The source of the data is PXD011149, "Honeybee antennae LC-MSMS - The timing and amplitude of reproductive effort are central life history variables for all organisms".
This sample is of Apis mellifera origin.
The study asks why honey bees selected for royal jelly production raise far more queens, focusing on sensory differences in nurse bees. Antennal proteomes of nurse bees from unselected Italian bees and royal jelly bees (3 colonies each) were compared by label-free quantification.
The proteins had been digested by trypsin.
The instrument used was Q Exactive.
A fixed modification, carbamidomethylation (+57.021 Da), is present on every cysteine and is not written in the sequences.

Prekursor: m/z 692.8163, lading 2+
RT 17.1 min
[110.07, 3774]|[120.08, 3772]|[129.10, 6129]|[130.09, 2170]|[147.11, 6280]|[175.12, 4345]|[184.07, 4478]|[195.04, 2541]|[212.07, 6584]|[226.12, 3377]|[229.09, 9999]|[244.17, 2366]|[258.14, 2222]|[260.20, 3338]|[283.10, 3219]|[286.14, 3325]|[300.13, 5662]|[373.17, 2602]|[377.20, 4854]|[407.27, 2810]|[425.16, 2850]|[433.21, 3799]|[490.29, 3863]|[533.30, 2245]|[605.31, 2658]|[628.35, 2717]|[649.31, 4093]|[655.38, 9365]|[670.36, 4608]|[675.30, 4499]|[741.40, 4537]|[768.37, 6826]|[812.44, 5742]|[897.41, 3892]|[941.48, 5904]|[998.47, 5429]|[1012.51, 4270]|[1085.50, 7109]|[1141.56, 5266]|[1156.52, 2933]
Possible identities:
1. NNASTEYDLTEK (near certain)
Mods: none | Molecular formula: C57H89N15O25 | Monoisotopic mass: 1383.6154 Da | Precursor mass error: +1.9 ppm | Matched intensity: 45% | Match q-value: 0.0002 | Species: Apis mellifera
Annotated peaks:
129.10 y(1)-H2O
130.09 y(1)-NH3
147.11 y(1)
212.07 b(2)-NH3
229.09 b(2)
258.14 y(2)-H2O
283.10 b(3)-NH3
300.13 b(3)
377.20 y(3)
490.29 y(4)
605.31 y(5)
768.37 y(6)
897.41 y(7)
998.47 y(8)
1085.50 y(9)
1156.52 y(10)